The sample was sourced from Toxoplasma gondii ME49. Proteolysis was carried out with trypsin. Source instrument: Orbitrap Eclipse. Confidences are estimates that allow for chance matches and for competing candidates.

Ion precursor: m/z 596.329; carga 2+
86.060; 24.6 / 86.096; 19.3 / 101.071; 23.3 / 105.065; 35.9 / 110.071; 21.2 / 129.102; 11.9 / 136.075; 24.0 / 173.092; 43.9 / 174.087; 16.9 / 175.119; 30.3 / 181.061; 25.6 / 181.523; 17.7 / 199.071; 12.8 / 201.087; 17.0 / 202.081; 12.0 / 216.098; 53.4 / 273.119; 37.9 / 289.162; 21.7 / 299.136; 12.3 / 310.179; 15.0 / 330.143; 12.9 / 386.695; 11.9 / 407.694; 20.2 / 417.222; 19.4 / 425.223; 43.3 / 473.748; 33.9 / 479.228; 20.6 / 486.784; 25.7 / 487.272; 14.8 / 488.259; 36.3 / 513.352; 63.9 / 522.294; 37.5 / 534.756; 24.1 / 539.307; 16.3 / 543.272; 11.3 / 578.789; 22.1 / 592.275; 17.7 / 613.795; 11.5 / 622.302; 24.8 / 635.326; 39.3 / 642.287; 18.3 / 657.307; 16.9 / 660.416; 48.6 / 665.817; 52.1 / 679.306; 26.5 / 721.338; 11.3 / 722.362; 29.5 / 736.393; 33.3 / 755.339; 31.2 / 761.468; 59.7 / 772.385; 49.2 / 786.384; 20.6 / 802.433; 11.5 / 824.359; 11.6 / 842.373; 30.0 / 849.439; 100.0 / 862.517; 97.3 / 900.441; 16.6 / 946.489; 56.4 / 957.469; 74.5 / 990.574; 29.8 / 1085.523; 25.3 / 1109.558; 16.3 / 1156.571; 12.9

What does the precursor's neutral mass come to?
1190.643 Da. Working: subtract the proton mass 1.00728 from the m/z, then multiply by 2.

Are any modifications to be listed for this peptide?
Negative.

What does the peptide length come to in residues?
Peptide length = 10 residues.

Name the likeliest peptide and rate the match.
{"NSQTTFPLKR": 0.99}

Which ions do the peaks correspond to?
| m/z | ion |
|---|---|
| 86.10 | L/I immonium |
| 101.07 | Q immonium |
| 174.09 | a2 |
| 175.12 | y1 |
| 202.08 | b2 |
| 330.14 | b3 |
| 486.78 | y8-H2O++ |
| 513.35 | y4 |
| 539.31 | y9++ |
| 660.42 | y5 |
| 679.31 | b6 |
| 761.47 | y6 |
| 862.52 | y7 |
| 990.57 | y8 |
Another precursor seems to contribute: SQGALSSAQGQHFAQGGR/3 at m/z 596.29, with b2 216.10, b3 273.12, y3 289.16, y4 417.22, y5 488.26, y6 635.33, y7 772.39, y8 900.44, y9 957.47, y10 1085.52